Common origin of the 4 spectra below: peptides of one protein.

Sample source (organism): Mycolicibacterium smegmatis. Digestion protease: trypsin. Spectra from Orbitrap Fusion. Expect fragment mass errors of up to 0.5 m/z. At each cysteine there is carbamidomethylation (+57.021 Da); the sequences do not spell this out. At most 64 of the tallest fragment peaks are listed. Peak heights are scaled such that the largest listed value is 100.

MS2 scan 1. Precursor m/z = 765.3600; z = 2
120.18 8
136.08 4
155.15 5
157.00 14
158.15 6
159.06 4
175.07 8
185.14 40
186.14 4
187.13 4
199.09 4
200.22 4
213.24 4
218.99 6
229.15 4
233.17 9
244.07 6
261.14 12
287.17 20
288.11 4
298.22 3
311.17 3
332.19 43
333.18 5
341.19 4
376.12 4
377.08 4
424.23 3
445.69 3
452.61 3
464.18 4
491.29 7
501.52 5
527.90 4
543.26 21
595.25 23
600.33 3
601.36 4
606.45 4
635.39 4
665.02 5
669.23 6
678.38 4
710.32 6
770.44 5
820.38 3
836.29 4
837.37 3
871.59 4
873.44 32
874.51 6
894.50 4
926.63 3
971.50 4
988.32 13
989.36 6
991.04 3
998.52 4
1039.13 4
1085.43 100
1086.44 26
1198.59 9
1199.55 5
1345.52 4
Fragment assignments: y1 175.07 | y3 377.08 | y4 464.18 | y5 595.25 | y6 710.32 | y7 873.44 | y8 988.32 | y9 1085.43 | y9++ 543.26 | y10 1198.59 | y11 1345.52 | b2 185.14 | b3 332.19 | b7 820.38 | y2-NH3 229.15 | y1-H2O or a2 157.00 | immonium F 120.18 | immonium Y 136.08 | y7 13C 874.51 | y8 13C 989.36 | y9 13C 1086.44 | y10 13C 1199.55
Best hit: IAFLPDYDMSMAR
Confidence: 99%

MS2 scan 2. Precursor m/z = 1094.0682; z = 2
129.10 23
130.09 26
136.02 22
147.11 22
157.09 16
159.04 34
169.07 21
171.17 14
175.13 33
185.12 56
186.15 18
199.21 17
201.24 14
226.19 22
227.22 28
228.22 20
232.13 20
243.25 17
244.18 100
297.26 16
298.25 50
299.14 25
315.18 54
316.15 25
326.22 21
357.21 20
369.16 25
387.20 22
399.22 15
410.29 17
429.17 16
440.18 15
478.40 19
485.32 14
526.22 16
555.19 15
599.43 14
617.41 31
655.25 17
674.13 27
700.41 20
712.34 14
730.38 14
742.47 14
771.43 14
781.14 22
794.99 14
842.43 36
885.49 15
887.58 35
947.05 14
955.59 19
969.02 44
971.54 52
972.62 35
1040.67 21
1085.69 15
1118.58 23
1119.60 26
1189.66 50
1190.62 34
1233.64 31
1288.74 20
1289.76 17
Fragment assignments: y1 147.11 | y3 315.18 | y5 485.32 | y6 599.43 | b3 387.20 | b6 700.41 | b7 771.43 | b8 842.43 | b9 955.59 | b10 1118.58 | b11 1233.64 | b13++ 730.38 | b14++ 794.99 | b16++ 887.58 | y1-NH3 130.09 | y2-H2O 226.19 | y2-NH3 227.22 | y3-H2O 297.26 | b3-H2O 369.16 | a1 or y1-H2O 129.10 | y2 or a2 244.18 | immonium Y 136.02
Best hit: RDDLEAAALYDLLENAVAPK
Confidence: 99%

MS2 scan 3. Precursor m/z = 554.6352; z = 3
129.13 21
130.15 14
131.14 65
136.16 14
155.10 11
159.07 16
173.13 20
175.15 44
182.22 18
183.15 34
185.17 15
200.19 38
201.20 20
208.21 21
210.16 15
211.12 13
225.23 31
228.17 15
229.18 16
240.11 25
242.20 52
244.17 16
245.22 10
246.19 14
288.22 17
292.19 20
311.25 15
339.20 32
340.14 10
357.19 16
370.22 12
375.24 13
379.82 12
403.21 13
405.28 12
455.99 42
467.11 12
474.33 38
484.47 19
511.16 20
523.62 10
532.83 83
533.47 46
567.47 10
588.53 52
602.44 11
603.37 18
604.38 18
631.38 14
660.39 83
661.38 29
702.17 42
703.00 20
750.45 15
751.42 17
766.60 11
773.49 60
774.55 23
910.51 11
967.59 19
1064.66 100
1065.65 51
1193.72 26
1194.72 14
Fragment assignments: y1 175.15 | y2 288.22 | y3 474.33 | y4 660.39 | y5 773.49 | y6 910.51 | y6++ 455.99 | y7 967.59 | y7++ 484.47 | y8 1064.66 | y8++ 532.83 | y9 1193.72 | b2 242.20 | b3 370.22 | b6-H2O++ 339.20 | immonium W 159.07 | y4 13C 661.38 | y5 13C 774.55 | y8 13C 1065.65 | y9 13C 1194.72
Best hit: LQQVEPGHLWWIR
Confidence: 99%

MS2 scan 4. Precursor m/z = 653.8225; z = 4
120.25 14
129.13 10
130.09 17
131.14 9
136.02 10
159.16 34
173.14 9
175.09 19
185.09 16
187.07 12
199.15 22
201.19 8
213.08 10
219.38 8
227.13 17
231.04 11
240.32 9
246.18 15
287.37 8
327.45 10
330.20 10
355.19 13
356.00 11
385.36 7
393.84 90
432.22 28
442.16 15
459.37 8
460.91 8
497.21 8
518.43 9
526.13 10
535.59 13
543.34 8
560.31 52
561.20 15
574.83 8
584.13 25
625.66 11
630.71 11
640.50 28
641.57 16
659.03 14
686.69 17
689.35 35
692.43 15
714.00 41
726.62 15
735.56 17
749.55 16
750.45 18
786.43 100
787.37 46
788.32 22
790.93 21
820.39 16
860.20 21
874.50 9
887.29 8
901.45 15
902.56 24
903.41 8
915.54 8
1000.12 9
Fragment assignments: y1 175.09 | y2 246.18 | y3 432.22 | y4 560.31 | y5 689.35 | y6 786.43 | y6++ 393.84 | y7 901.45 | b10++ 640.50 | b11++ 714.00 | b12++ 749.55 | b3-H2O 442.16 | b13-H2O++ 790.93 | immonium W 159.16 | y4 13C 561.20 | y6 13C 787.37
Best hit: WSWHKPTQDLFATIDPEQWAR
Confidence: 99%

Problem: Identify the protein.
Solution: glycogen phosphorylase (MSMEG_4915, A0R1Y2).

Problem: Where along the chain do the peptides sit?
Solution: WSWHKPTQDLFATIDPEQWAR (29-49), LQQVEPGHLWWIR (457-469), IAFLPDYDMSMAR (580-592), RDDLEAAALYDLLENAVAPK (657-676).

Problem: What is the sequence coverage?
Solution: Residue count: 67 covered of 866 total (8%).